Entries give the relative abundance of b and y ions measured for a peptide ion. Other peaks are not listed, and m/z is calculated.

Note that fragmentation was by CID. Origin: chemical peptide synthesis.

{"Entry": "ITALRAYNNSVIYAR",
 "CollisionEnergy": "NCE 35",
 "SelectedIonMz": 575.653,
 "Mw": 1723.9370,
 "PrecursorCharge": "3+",
 "peaks": [[215.139, 8, "b2"], [246.156, 2, "y2"], [261.655, 2, "y4++"], [311.190, 2, "y5++"], [395.235, 1, "b7++"], [409.219, 25, "y3"], [411.727, 2, "y7++"], [452.256, 4, "b8++"], [468.749, 1, "y8++"], [509.277, 11, "b9++"], [522.303, 100, "y4"], [550.280, 3, "y9++"], [552.793, 36, "b10++"], [555.361, 4, "b5"], [602.328, 53, "b11++"], [621.372, 39, "y5"], [626.398, 3, "b6"], [658.870, 7, "b12++"], [663.849, 7, "y11++"], [708.404, 12, "y6"], [720.391, 7, "y12++"], [740.401, 2, "b13++"], [755.910, 78, "y13++"], [775.920, 1, "b14++"], [789.462, 8, "b7"], [806.434, 33, "y14++"], [822.447, 4, "y7"], [903.505, 4, "b8"], [936.490, 2, "y8"], [1017.548, 2, "b9"], [1104.580, 4, "b10"], [1203.648, 3, "b11"]]}

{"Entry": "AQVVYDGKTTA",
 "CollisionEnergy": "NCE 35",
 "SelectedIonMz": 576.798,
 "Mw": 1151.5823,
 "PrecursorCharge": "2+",
 "peaks": [[191.103, 4, "y2"], [200.103, 37, "b2"], [292.150, 3, "y3"], [299.171, 49, "b3"], [398.240, 35, "b4"], [420.245, 3, "y4"], [477.267, 22, "y5"], [481.751, 3, "b9++"], [532.275, 29, "b10++"], [541.280, 4, "y10++"], [561.303, 18, "b5"], [592.294, 23, "y6"], [676.330, 13, "b6"], [733.352, 3, "b7"], [755.357, 100, "y7"], [854.425, 89, "y8"], [861.446, 11, "b8"], [953.494, 73, "y9"], [962.494, 20, "b9"], [1063.542, 2, "b10"]]}

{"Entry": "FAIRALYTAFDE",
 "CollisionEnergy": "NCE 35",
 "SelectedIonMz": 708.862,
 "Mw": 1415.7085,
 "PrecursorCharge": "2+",
 "peaks": [[219.113, 1, "b2"], [263.087, 34, "y2"], [332.197, 2, "b3"], [410.156, 30, "y3"], [418.245, 1, "b7++"], [468.769, 4, "b8++"], [481.193, 19, "y4"], [488.298, 9, "b4"], [504.287, 13, "b9++"], [543.267, 5, "y9++"], [559.335, 15, "b5"], [577.821, 24, "b10++"], [582.241, 51, "y5"], [599.809, 9, "y10++"], [635.335, 51, "b11++"], [672.419, 83, "b6"], [745.304, 53, "y6"], [835.482, 100, "b7"], [858.388, 8, "y7"], [929.425, 6, "y8"], [936.530, 46, "b8"], [1007.567, 77, "b9"], [1085.526, 6, "y9"], [1154.636, 64, "b10"], [1198.610, 2, "y10"], [1269.663, 11, "b11"]]}

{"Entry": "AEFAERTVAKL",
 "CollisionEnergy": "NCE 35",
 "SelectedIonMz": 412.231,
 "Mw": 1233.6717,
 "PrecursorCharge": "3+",
 "peaks": [[201.087, 12, "b2"], [331.234, 2, "y3"], [348.155, 2, "b3"], [352.672, 1, "b6++"], [444.269, 12, "y8++"], [452.730, 2, "b8++"], [517.803, 100, "y9++"], [582.325, 3, "y10++"]]}

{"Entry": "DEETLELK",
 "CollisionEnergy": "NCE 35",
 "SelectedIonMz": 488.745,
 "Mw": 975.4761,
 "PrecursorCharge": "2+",
 "peaks": [[147.113, 3, "y1"], [245.077, 47, "b2"], [260.197, 16, "y2"], [374.119, 17, "b3"], [389.239, 14, "y3"], [431.232, 2, "y7++"], [475.167, 8, "b4"], [502.324, 14, "y4"], [588.251, 4, "b5"], [603.371, 43, "y5"], [717.294, 9, "b6"], [732.414, 100, "y6"], [830.378, 7, "b7"]]}

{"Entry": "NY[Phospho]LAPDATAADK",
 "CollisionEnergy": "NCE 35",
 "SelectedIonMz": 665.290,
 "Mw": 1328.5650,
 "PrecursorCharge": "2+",
 "peaks": [[333.177, 2, "y3"], [358.080, 24, "b2"], [404.214, 2, "y4"], [471.164, 29, "b3"], [505.262, 3, "y5"], [542.201, 53, "b4"], [576.299, 4, "y6"], [608.268, 3, "y11++"], [639.254, 2, "b5"], [691.326, 1, "y7"], [754.281, 1, "b6"], [788.378, 100, "y8"], [825.318, 2, "b7"], [859.416, 36, "y9"], [926.366, 1, "b8"], [972.500, 29, "y10"], [997.403, 1, "b9"], [1068.440, 2, "b10"], [1183.467, 2, "b11"]]}

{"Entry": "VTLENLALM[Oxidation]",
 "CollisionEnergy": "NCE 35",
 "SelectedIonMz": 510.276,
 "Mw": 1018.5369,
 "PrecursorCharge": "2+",
 "peaks": [[166.053, 51, "y1"], [201.123, 3, "b2"], [279.137, 58, "y2"], [314.207, 2, "b3"], [350.174, 100, "y3"], [443.250, 15, "b4"], [463.258, 30, "y4"], [557.293, 24, "b5"], [577.301, 20, "y5"], [670.377, 89, "b6"], [706.344, 9, "y6"], [741.414, 36, "b7"], [819.428, 9, "y7"], [854.498, 59, "b8"]]}

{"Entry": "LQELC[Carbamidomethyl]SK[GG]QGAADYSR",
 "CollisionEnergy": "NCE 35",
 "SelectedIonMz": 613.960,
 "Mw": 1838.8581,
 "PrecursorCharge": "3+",
 "peaks": [[175.119, 1, "y1"], [242.150, 26, "b2"], [262.151, 4, "y2"], [371.193, 21, "b3"], [425.214, 50, "y3"], [434.201, 7, "y8++"], [484.277, 14, "b4"], [487.242, 5, "b7++"], [540.241, 23, "y4"], [551.271, 18, "b8++"], [555.270, 11, "y9++"], [579.782, 4, "b9++"], [598.786, 17, "y10++"], [644.307, 10, "b5"], [650.819, 5, "b11++"], [678.802, 21, "y11++"], [682.315, 15, "y6"], [708.333, 6, "b12++"], [731.339, 7, "b6"], [735.344, 44, "y12++"], [739.337, 56, "y7"], [789.865, 3, "b13++"], [799.865, 100, "y13++"], [863.894, 4, "y14++"], [867.396, 15, "y8"], [973.477, 6, "b7"]]}

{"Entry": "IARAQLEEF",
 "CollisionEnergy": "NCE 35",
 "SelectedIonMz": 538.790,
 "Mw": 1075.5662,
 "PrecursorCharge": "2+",
 "peaks": [[166.086, 11, "y1"], [185.128, 2, "b2"], [295.129, 15, "y2"], [327.208, 2, "b6++"], [341.230, 8, "b3"], [391.730, 7, "b7++"], [412.267, 7, "b4"], [424.171, 15, "y3"], [456.251, 100, "b8++"], [482.248, 10, "y8++"], [653.409, 37, "b6"], [665.314, 2, "y5"], [736.351, 8, "y6"], [782.452, 78, "b7"], [892.452, 8, "y7"], [911.495, 51, "b8"], [963.489, 2, "y8"]]}

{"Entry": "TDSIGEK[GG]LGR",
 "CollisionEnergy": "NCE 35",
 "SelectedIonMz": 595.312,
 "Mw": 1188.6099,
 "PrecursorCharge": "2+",
 "peaks": [[175.119, 2, "y1"], [217.082, 8, "b2"], [232.140, 15, "y2"], [304.114, 10, "b3"], [345.224, 16, "y3"], [387.217, 6, "y6++"], [417.198, 4, "b4"], [443.759, 9, "y7++"], [474.219, 2, "b5"], [487.275, 61, "y8++"], [544.788, 6, "y9++"], [587.362, 23, "y4"], [603.262, 1, "b6"], [716.405, 13, "y5"], [773.426, 100, "y6"], [845.400, 9, "b7"], [886.510, 10, "y7"], [958.484, 11, "b8"], [973.543, 10, "y8"], [1015.505, 5, "b9"]]}